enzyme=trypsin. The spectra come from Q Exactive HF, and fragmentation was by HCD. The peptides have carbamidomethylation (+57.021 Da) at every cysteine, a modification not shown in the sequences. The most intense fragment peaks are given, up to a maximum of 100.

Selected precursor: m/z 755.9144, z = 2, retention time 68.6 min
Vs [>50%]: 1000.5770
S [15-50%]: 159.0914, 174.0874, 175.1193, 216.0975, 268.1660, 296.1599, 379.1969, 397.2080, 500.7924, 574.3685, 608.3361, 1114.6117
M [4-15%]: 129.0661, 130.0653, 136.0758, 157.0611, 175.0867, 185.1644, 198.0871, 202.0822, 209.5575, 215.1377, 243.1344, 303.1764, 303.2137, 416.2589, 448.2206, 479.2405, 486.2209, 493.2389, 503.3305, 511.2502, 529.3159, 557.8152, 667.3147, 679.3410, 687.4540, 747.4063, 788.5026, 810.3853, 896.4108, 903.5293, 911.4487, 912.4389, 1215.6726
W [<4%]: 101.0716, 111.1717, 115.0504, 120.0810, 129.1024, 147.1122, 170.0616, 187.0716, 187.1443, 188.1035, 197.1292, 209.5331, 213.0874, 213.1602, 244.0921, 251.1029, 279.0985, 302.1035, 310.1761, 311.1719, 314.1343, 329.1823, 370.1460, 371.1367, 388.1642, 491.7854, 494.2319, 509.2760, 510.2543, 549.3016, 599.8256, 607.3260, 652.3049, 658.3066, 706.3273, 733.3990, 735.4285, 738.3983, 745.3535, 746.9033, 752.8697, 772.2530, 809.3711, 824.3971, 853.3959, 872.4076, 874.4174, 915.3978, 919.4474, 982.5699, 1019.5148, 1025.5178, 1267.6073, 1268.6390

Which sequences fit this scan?
[Gln->pyro-Glu]-QAITNPDTIASIKR (secure, 99%)

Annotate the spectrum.
Q immonium 101.0716; y1+ 175.1193; int IT-CO 187.1443; int TN-CO 188.1035; int IT-H2O 197.1292; int TN-H2O 198.0871; int PD 213.0874; int IT 215.1377; int TN 216.0975; a3+ 268.1660; b3+ 296.1599; y2+ 303.2137; int ITN-H2O 311.1719; int PDT 314.1343; int ITN 329.1823; b4-H2O+ 379.1969; b4+ 397.2080; y9-H2O++ 491.7854; b5-H2O+ 493.2389; b5-NH3+ 494.2319; y9++ 500.7924; y4+ 503.3305; b5+ 511.2502; y10-NH3++ 549.3016; y10++ 557.8152; y5+ 574.3685; y11-NH3++ 599.8256; y11++ 608.3361; y6+ 687.4540; prec-H2O++ 746.9033; prec-NH3++ 747.4063; y7+ 788.5026; y8+ 903.5293; b9-H2O+ 919.4474; y9-H2O+ 982.5699; y9+ 1000.5770; y10+ 1114.6117; y11+ 1215.6726